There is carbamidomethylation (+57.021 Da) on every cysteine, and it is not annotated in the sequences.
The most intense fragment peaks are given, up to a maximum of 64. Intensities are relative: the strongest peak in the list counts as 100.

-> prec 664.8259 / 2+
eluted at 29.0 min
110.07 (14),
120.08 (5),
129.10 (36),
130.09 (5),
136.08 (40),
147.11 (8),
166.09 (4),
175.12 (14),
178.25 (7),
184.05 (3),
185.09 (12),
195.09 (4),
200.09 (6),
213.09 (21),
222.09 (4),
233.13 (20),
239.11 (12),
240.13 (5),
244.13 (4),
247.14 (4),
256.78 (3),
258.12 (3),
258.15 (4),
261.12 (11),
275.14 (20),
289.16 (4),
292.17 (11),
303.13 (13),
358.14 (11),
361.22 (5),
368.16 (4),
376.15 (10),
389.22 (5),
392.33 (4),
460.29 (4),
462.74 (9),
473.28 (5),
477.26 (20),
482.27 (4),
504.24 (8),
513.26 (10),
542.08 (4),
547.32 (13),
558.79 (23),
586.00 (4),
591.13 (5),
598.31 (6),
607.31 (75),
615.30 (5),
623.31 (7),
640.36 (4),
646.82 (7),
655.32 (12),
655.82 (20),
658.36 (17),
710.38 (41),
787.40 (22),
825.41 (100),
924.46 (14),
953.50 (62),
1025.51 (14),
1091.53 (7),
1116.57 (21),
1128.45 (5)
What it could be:
- DPYKDYSVSVR | 0.99
Mods: none
Formula: C59H89N15O20
Calculated mass: 1327.6408 Da
Precursor mass error: -2.7 ppm
Intensity explained: 63%
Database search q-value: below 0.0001
From protein: Uncharacterized protein (CUB97_09335, A0A2M8MB05)
Order not shown by the fragments: S9-V10
Identified fragments: y1 = 175.12, y3 = 361.22, y4 = 460.29, y5 = 547.32, y6 = 710.38, y7 = 825.41, y8 = 953.50, y8++ = 477.26, y9 = 1116.57, y9++ = 558.79, y10++ = 607.31, b2 = 213.09, b3 = 376.15, b4 = 504.24, y10-H2O++ = 598.31, b3-H2O = 358.14, a2 = 185.09, precursor-H2O++ = 655.82, int(PY-CO) = 233.13, int(KD) = 244.13, int(PY) = 261.12, int(YK) = 292.17, int(PYK) = 389.22, Imm-Y = 136.08

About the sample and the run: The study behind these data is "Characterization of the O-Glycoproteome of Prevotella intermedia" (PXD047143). The sample comes from Prevotella intermedia ATCC 25611 = DSM 20706. The sample: strain: ATCC 25611. Enzymatic digestion was performed using trypsin. The mass spectrometer was Orbitrap Fusion Lumos.